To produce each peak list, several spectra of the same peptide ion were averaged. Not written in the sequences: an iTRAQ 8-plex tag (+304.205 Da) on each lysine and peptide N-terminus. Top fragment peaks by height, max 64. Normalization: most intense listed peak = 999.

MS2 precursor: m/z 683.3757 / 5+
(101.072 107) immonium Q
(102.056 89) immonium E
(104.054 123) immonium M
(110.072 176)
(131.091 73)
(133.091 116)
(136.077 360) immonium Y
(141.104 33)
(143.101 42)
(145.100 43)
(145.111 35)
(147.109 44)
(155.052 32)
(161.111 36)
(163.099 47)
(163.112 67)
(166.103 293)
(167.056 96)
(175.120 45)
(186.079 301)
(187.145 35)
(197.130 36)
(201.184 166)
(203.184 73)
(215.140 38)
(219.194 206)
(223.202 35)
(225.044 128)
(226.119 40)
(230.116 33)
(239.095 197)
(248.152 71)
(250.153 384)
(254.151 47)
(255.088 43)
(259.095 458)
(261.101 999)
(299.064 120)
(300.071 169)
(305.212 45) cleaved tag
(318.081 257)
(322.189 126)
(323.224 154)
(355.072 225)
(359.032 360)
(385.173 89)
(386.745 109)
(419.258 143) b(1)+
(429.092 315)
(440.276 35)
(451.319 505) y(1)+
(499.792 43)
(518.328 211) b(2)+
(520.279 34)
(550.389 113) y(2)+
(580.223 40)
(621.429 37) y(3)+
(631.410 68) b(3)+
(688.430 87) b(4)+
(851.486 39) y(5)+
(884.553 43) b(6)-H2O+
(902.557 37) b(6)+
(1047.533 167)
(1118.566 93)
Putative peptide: NVLGLTLPQTLEQYDVMLTQDDAVK
Match confidence: 90%
Mods: only the fixed ones | Molecular formula: C137[13C]14H250N36[15N]2O48S | Matched intensity: 23%

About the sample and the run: The sample is from Escherichia coli. The data were collected using HCD fragmentation.